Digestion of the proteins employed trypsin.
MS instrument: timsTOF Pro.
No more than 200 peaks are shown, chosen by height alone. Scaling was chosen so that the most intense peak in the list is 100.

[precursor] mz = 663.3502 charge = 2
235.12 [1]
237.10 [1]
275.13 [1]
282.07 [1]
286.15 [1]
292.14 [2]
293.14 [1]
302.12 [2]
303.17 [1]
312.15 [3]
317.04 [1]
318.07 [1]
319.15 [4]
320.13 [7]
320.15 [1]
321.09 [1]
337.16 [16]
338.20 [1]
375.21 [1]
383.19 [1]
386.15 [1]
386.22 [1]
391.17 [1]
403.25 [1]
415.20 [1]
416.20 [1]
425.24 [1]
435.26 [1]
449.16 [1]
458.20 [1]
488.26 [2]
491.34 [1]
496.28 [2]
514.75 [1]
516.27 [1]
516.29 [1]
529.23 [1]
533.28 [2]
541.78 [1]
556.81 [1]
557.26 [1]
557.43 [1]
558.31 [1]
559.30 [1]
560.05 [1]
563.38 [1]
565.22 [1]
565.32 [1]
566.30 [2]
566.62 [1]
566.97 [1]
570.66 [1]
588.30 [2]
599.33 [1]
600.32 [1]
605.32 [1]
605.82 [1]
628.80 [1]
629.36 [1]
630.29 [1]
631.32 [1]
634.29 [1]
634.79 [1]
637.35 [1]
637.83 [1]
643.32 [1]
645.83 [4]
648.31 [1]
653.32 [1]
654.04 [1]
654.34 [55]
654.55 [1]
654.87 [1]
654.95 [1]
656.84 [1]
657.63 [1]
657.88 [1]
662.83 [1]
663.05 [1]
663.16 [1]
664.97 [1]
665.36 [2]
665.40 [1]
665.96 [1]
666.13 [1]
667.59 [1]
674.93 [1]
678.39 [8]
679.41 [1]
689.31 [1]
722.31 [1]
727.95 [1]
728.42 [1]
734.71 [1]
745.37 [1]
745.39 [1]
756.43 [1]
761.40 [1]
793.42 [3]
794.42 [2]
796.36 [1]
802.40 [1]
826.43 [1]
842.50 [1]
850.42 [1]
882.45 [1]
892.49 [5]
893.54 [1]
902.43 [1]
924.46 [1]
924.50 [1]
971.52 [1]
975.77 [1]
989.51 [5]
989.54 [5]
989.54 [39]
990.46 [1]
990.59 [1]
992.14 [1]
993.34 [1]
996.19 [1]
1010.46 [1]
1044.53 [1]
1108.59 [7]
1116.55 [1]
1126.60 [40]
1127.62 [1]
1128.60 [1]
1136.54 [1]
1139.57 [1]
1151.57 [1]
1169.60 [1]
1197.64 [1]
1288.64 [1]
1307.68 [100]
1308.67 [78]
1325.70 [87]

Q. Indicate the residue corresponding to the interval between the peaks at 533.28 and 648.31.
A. A difference of 115.03 is observed; it matches aspartate (D), residue mass 115.03.

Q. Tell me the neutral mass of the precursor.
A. First m/z − 1.00728, then × 2: 1324.686 Da.

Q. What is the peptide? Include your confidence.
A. QAHPVDLYVGAR (confidence 99%)

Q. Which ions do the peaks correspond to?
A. 235.12 is int HP, 286.15 is y3-NH3, 303.17 is y3, 312.15 is int PVD, 319.15 is b3-H2O, 320.13 is b3-NH3, 320.15 is b3-H2O isotope, 337.16 is b3, 416.20 is b4-H2O, 425.24 is int PVDL, 533.28 is b5, 599.33 is y11 2+, 630.29 is b6-H2O, 648.31 is b6, 654.34 is precursor-H2O 2+, 678.39 is y6, 761.40 is b7, 793.42 is y7, 794.42 is y7 isotope, 892.49 is y8, 924.46 is b8, 971.52 is y9-H2O, 989.54 is y9, 1108.59 is y10-H2O, 1126.60 is y10, 1151.57 is b11, 1197.64 is y11, 1325.70 is precursor

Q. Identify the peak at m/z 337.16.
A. m/z 337.16 is identified as b3, representing the first 3 residues (QAH), charge 1+.